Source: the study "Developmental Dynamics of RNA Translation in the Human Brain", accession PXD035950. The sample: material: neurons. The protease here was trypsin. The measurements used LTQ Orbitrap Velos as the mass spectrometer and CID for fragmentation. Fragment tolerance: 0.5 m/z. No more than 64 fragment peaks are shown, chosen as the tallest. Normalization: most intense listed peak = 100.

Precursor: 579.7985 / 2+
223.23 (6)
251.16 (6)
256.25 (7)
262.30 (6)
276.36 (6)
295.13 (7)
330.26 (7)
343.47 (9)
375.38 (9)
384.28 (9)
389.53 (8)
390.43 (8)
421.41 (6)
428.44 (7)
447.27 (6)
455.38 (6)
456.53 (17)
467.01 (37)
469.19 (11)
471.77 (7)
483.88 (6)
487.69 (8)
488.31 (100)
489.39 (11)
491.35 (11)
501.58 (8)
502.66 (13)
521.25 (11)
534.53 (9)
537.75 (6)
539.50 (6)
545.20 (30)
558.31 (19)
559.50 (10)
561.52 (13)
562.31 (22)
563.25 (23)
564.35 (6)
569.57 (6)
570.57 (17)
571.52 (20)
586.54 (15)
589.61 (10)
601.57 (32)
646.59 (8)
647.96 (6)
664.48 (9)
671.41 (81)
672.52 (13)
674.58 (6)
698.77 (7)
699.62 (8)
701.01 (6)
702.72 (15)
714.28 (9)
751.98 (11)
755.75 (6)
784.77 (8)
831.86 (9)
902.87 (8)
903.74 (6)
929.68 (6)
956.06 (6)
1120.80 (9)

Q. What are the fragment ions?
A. y2 262.30 | b3 330.26 | y3 375.38 | y4 488.31 | y4 isotope 489.39 | b5 558.31 | y5 601.57 | b6 671.41 | b6 isotope 672.52

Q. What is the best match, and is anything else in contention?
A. DDVDIILLQD [probable, 95%]

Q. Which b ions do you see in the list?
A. b3, b5 and b6.

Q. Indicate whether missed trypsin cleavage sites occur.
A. Zero missed sites.

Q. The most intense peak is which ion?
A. It is y4 at m/z 488.31: the last 4 residues (LLQD), charge 1+.

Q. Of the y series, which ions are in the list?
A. y2, y3, y4 and y5.